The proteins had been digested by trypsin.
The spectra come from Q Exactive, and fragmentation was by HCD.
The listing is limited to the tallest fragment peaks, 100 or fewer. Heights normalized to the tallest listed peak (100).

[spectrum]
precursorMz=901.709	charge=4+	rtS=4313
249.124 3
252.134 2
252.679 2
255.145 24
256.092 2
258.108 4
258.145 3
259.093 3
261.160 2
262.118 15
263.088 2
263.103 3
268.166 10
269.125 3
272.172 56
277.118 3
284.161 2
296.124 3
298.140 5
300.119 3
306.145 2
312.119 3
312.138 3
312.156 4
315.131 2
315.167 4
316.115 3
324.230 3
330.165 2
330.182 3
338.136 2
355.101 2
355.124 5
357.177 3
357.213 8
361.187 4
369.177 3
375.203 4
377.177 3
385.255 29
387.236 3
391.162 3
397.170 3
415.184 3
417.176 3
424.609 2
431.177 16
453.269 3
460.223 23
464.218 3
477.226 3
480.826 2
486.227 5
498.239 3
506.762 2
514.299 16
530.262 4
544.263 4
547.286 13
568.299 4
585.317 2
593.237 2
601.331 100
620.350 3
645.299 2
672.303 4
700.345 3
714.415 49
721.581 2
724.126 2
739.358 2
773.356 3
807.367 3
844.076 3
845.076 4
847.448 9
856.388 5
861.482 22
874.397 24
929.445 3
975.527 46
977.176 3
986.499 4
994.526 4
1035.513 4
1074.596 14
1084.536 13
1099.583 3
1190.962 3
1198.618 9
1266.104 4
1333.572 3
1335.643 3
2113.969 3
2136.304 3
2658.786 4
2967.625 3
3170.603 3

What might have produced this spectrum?
KDLCPDTTPLLEDQIEKEFENAVNFISEIPR (99%)

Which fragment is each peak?
249.12 = int. EF-CO, 255.15 = y2-NH3, 258.15 = int. EK, 261.16 = int. FI, 262.12 = int. NF, 272.17 = y2, 277.12 = int. EF, 312.16 = int. ISE-H2O, 315.13 = int. ENA, 324.23 = int. PLL, 330.17 = int. ISE, 357.18 = int. DQI, 357.21 = b3, 361.19 = int. VNF, 375.20 = int. NFI, 385.26 = y3, 391.16 = int. FEN, 415.18 = int. PDTT, 453.27 = int. PLLE, 460.22 = b4, 477.23 = b9-H2O++, 486.23 = b9++, 514.30 = y4, 568.30 = int. PLLED, 601.33 = y5, 672.30 = b6, 714.42 = y6, 739.36 = b19+++, 773.36 = b7, 844.08 = b22+++, 856.39 = b8-H2O, 861.48 = y7, 874.40 = b8, 975.53 = y8, 1074.60 = y9, 1084.54 = b10